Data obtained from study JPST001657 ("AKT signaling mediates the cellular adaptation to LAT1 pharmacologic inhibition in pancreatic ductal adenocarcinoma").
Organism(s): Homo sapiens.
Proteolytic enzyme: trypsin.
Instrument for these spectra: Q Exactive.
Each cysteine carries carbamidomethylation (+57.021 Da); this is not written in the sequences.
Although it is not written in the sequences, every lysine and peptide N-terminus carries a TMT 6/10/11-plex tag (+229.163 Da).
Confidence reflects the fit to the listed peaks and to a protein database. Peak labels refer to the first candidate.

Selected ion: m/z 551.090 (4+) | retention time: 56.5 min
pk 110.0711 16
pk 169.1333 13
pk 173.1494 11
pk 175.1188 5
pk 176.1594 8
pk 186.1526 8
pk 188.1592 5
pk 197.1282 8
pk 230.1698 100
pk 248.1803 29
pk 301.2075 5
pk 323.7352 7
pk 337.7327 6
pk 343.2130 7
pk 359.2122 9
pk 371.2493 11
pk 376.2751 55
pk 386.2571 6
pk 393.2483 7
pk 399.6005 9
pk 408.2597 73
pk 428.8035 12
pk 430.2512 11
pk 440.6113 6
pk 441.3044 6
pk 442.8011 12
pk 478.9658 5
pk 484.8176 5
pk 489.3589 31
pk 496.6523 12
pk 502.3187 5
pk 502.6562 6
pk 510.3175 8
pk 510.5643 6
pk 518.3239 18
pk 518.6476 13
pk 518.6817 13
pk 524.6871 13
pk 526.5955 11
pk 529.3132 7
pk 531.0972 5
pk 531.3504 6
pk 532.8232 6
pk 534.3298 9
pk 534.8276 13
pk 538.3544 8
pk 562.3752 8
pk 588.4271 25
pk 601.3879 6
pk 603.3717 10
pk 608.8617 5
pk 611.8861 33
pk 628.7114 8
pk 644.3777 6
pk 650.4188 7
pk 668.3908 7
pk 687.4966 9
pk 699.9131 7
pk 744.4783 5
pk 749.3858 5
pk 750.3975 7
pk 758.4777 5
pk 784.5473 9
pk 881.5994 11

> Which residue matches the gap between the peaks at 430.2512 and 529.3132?
Here the gap is 99.0620, a match for valine (V) with its residue mass of 99.0684.

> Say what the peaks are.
{"y1 +K": 376.2751, "y2 +I": 489.3589, "y3 +V": 588.4271, "y4 +V": 687.4966, "y5 +P": 784.5473, "y6 +P": 881.5994, "y6^2": 441.3044, "b1 +E": 359.2122, "b2 +A": 430.2512, "b3 +V": 529.3132, "b4^2 +R": 343.2130, "b4-NH3": 668.3908, "b7-H3PO4^2": 611.8861, "b10-H3PO4^2": 758.4777, "precursor-H3PO4^4": 526.5955, "internal PPVV": 393.2483, "whole tag": 230.1698}

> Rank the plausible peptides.
1. EAVRPKT(+79.97)PPVVIK - 99%